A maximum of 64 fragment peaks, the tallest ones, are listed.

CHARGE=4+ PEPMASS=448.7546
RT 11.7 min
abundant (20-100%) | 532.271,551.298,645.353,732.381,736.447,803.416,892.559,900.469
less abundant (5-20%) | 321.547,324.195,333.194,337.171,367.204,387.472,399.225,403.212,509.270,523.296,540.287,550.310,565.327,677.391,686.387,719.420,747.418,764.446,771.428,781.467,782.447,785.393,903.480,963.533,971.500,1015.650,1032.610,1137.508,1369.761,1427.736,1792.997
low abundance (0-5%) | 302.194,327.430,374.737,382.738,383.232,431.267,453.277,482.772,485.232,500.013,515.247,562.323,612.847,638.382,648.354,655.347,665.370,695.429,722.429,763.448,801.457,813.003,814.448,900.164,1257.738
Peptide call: RRAPSPVKPASLERVE
Match probability: 99%
Other possibilities: none
Modifications: none
Molecular formula: C77H134N26O23
Mass error: -12.4 ppm
Backbone bonds with an ion: 8 of 15
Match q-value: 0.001
Order taken from the database: R1-S5, E13-E16
Peaks accounted for:
532.271 → y4
645.353 → y5 +L
732.381 → y6 +S
803.416 → y7 +A
900.469 → y8 +P
612.847 → y11^2 +PVK
665.370 → b6
333.194 → b6^2
764.446 → b7 +V
382.738 → b7^2
892.559 → b8 +K
383.232 → b11^3 +PAS
515.247 → y4-NH3
785.393 → y7-H2O
550.310 → b5-H2O
551.298 → b5-NH3
648.354 → b6-NH3
324.195 → b6-H2O^2
747.418 → b7-NH3
565.327 → b11-H2O^2
686.387 → b13-H2O^2
814.448 → b15-NH3^2
736.447 → a7

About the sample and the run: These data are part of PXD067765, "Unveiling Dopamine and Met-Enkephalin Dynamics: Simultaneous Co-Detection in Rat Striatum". Taxon: Rattus norvegicus. Conditions of this sample: material: striatal slice releasate; extract: C18 microbead capture. Peptides analyzed as is, no protease digest. The mass spectrometer used for acquisition was timsTOF Pro 2.